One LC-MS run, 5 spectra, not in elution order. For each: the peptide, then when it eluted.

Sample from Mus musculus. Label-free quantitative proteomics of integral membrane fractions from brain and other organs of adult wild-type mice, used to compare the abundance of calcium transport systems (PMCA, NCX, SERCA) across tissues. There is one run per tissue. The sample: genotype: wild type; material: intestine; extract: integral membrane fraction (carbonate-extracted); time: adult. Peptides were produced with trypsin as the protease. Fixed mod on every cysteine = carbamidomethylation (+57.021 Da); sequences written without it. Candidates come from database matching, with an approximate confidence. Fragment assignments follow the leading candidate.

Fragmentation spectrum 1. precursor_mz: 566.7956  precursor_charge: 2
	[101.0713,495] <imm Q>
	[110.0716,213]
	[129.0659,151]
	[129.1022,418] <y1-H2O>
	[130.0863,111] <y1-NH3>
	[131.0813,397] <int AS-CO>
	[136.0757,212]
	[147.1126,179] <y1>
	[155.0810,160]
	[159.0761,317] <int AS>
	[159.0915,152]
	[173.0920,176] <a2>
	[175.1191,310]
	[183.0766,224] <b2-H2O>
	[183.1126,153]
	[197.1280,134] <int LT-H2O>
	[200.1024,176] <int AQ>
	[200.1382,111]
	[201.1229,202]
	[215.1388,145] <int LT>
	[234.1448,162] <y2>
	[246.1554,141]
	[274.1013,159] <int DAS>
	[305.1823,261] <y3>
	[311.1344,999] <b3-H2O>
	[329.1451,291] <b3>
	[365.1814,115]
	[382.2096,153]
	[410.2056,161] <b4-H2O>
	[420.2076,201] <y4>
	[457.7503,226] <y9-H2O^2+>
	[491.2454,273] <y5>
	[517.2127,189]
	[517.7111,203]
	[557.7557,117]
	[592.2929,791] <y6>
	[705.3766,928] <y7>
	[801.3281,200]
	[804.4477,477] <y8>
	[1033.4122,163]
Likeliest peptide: EAQVLTADASK
Match probability: 0.99
Lower-ranked matches: none
Elution time: 40.6 minutes

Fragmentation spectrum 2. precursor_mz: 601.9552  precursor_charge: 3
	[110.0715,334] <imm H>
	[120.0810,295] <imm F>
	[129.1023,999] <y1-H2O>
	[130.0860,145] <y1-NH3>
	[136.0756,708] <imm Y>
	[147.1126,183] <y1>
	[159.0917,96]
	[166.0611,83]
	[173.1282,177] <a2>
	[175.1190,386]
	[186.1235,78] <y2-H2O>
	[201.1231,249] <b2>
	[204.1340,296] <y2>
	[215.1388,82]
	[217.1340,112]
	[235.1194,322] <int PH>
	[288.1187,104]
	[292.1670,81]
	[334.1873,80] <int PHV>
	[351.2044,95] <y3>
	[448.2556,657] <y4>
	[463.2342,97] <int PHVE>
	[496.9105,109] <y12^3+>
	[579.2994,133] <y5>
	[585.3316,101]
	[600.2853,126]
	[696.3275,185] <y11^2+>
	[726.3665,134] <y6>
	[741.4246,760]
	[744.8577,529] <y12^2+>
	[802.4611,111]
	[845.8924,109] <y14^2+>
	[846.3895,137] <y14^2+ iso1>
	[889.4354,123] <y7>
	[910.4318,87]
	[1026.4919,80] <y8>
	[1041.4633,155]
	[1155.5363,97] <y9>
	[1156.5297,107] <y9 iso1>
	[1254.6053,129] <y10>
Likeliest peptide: ISDPHVEHYFMPFGK
Match probability: 0.99
Lower-ranked matches: none
Elution time: 100.2 minutes

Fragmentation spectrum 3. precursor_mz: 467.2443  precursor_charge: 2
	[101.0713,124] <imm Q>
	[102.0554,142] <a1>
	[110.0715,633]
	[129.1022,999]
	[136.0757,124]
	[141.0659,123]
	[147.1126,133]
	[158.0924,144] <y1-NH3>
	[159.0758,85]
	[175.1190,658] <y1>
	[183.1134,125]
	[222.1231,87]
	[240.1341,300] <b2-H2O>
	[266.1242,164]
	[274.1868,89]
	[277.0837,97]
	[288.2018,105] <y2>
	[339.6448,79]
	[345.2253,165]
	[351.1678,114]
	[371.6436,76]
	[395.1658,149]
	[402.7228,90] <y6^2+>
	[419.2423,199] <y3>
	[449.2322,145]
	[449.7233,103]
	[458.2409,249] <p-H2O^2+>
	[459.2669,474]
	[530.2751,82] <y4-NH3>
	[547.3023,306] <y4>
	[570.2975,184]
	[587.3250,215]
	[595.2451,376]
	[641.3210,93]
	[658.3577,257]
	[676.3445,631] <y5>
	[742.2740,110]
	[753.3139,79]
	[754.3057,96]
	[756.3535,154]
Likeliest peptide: EKEQMLR
Match probability: 0.99
Lower-ranked matches: none
Likely interfering peptide: HQEAEM[Oxidation]AQNAVR/3 at m/z 467.22, with 266.1242: b2, 274.1868: y2, 345.2253: y3, 395.1658: b3, 459.2669: y4, 587.3250: y5, 595.2451: b5, 658.3577: y6
Elution time: 24.9 minutes

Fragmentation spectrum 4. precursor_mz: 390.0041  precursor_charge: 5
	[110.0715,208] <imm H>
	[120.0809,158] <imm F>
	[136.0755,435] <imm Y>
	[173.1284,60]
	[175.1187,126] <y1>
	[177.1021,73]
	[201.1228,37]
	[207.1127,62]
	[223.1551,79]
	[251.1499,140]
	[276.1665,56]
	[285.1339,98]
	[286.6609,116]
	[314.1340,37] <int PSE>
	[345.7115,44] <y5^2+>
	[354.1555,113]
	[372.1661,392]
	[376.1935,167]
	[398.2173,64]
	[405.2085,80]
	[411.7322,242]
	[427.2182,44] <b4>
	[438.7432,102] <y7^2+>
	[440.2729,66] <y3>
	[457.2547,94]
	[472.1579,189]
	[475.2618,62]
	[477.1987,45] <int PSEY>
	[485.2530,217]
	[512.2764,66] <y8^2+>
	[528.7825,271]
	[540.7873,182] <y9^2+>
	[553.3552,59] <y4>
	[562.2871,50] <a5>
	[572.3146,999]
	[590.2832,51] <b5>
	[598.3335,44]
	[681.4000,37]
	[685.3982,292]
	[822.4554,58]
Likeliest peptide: LPSEYIYGFGEHIHKR
Match probability: 0.99
Lower-ranked matches: none
Elution time: 83.7 minutes

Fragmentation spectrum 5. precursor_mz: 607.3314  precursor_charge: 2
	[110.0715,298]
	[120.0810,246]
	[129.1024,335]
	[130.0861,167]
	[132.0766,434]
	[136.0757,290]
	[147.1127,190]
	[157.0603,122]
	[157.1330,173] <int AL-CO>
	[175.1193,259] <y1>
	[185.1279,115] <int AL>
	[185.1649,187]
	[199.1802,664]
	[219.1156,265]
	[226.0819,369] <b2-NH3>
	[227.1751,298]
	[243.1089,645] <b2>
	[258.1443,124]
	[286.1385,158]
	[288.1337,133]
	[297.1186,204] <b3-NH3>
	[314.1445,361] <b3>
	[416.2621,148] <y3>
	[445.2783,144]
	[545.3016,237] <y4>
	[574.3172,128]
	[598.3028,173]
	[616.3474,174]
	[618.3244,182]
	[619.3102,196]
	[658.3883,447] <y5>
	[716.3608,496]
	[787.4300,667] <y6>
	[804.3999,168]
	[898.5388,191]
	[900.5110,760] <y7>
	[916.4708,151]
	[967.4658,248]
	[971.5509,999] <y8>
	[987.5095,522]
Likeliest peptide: NQALELEQLR
Match probability: 0.99
Lower-ranked matches: none
Elution time: 80.7 minutes